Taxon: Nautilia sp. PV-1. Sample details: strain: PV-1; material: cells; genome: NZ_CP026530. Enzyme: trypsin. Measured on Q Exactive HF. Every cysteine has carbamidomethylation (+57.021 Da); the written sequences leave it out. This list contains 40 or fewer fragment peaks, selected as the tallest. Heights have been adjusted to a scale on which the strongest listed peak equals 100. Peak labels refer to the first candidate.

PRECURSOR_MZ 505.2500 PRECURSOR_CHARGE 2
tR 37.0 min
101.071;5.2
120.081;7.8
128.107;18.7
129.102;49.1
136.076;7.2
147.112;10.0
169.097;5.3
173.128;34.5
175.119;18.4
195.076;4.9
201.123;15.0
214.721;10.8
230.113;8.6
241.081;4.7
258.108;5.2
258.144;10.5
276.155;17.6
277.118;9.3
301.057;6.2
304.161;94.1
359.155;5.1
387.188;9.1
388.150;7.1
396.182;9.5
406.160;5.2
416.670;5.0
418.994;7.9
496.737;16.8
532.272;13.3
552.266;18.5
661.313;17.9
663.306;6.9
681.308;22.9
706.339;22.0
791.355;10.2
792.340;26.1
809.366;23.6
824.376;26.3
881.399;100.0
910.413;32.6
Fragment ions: Imm-Y (136.08), b2-NH3 (169.10), y1 (175.12), y2 (304.16), prec-NH3++ (496.74), y4 (532.27), y5 (661.31), b6 (706.34), y6 (824.38), y7 (881.40)
Shortlist: {"KGYELDER": "99%"}
Chemical formula: C43H68N12O16; Monoisotopic mass: 1008.4876 Da; Error: -2.2 ppm; Matched intensity: 44%; Bonds covered: 6 of 7; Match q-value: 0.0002; Protein match: DNA-directed RNA polymerase subunit beta (rpoB, B9L7J6); Observed mass: 1008.485 Da; Order taken from the database: L5-D6